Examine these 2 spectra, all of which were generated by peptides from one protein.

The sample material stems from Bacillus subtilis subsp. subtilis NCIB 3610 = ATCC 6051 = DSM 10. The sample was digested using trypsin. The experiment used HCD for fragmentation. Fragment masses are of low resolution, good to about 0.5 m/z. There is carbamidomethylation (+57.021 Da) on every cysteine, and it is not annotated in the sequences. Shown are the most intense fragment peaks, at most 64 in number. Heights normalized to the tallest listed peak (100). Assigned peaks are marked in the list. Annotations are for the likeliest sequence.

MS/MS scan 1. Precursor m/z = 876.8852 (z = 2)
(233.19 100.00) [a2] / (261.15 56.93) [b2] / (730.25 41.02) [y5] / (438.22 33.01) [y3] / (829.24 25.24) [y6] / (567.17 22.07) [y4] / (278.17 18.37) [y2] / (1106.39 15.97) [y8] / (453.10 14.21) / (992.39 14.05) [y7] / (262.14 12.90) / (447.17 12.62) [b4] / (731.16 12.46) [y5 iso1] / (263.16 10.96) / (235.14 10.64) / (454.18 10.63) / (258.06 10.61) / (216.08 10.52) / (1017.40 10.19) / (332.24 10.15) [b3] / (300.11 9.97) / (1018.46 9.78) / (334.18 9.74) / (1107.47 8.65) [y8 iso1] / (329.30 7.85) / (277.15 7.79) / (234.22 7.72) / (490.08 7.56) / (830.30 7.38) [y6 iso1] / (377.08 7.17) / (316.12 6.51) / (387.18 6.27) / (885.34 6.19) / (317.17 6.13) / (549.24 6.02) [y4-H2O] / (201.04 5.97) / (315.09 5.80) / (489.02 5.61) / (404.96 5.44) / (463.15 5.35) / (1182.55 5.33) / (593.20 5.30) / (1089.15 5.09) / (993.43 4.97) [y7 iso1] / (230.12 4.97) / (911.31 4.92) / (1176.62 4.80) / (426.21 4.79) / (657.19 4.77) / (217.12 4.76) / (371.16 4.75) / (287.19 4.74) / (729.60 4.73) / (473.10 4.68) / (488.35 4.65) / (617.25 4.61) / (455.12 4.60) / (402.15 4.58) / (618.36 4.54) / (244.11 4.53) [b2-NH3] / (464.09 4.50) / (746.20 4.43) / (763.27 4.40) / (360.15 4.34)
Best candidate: FLADAENYVYECMK (firm, 99%)

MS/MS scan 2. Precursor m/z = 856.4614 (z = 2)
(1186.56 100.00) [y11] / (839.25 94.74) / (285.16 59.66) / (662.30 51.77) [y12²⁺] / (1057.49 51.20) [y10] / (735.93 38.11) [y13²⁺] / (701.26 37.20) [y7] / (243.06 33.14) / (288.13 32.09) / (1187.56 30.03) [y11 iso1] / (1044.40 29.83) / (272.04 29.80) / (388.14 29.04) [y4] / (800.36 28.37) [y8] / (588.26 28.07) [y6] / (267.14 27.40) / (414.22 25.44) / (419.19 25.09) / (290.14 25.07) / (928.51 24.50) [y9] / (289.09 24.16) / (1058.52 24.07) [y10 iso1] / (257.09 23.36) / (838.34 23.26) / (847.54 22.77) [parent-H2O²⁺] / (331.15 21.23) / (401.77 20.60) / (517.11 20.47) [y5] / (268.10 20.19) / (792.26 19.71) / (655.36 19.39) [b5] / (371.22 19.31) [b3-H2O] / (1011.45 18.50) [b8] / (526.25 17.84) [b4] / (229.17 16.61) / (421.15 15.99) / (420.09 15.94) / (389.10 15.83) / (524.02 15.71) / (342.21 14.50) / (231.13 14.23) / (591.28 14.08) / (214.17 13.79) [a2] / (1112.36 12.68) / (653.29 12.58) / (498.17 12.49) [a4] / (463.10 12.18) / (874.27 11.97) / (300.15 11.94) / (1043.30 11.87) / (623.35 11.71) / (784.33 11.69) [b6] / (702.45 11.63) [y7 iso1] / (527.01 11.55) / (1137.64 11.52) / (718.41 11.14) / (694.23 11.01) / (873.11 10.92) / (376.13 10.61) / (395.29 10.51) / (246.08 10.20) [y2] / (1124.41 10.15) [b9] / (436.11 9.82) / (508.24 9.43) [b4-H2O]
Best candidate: KIFHEEQVLAEAAAR (firm, 99%)

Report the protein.
Amicoumacin kinase (amiN, O34640).

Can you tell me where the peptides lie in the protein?
KIFHEEQVLAEAAAR (10-24), FLADAENYVYECMK (34-47).

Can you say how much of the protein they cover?
9%, that is 29 of 336 residues.